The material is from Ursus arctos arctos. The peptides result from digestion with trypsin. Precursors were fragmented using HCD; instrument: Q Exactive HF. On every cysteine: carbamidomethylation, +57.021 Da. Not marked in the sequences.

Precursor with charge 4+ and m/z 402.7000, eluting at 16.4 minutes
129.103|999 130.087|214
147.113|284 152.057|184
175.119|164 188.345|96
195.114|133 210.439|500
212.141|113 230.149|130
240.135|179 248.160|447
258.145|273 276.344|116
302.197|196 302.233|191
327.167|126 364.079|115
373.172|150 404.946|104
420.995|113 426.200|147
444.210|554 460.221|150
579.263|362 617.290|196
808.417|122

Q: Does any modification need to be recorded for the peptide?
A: None to report.

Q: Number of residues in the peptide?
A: Residue count: 14.

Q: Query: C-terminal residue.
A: K, that is, lysine.

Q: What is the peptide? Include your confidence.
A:
- KEDALNETKDSETK, 99%

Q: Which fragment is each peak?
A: 129.103 -> y_1-H2O | 130.087 -> y_1-NH3 | 147.113 -> y_1 | 230.149 -> a_2 | 240.135 -> b_2-H2O | 248.160 -> y_2 | 258.145 -> b_2 | 327.167 -> b_6-H2O^2+ | 373.172 -> b_3 | 426.200 -> b_4-H2O | 444.210 -> b_4 | 460.221 -> y_8-H2O^2+ | 579.263 -> y_5

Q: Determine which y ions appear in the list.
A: y1, y2 and y5.

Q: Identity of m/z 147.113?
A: At m/z 147.113: y_1, corresponding to the last residue (K), charge 1+.

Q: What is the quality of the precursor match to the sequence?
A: Computed m/z 402.6994, giving +1.4 ppm error.